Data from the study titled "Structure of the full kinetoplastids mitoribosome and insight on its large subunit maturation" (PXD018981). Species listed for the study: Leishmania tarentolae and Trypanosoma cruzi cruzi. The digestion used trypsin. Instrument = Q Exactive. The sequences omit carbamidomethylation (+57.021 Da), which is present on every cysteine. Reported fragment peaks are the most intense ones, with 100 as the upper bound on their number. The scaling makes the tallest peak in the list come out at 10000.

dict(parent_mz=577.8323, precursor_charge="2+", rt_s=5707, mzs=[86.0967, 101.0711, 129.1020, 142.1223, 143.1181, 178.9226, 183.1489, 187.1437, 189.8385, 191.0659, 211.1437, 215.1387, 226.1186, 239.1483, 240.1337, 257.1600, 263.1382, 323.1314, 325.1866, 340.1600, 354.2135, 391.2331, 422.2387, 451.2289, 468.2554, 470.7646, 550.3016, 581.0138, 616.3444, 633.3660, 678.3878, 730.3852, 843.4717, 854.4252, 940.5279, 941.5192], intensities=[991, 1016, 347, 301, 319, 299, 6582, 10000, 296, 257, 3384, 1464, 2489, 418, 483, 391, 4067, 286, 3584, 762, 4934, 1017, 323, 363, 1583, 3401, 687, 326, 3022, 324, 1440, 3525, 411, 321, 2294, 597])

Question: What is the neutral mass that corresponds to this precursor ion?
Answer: 1153.650 Da = 2 × (m/z − 1.00728).

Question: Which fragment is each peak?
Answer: 263.1382 -> y2 +PF | 391.2331 -> y3 +K | 616.3444 -> y5 +PQ | 730.3852 -> y6 +N | 843.4717 -> y7 +I | 422.2387 -> y7++ | 940.5279 -> y8 +P | 470.7646 -> y8++ | 215.1387 -> b2 +TI | 187.1437 -> a2 | 183.1489 -> internal IP-CO | 211.1437 -> internal IP | 226.1186 -> internal PQ | 257.1600 -> internal QK | 325.1866 -> internal PIN | 340.1600 -> internal NPQ | 354.2135 -> internal PQK | 468.2554 -> internal NPQK | 678.3878 -> internal PINPQK | 86.0967 -> Imm-L/I | 101.0711 -> Imm-Q

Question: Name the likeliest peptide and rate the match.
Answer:
1) TIPINPQKPF (99%)

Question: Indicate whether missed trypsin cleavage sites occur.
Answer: None present.

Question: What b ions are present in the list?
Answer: b2.

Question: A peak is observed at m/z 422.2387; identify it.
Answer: m/z 422.2387 is identified as y7++, representing the last 7 residues (INPQKPF), charge 2+.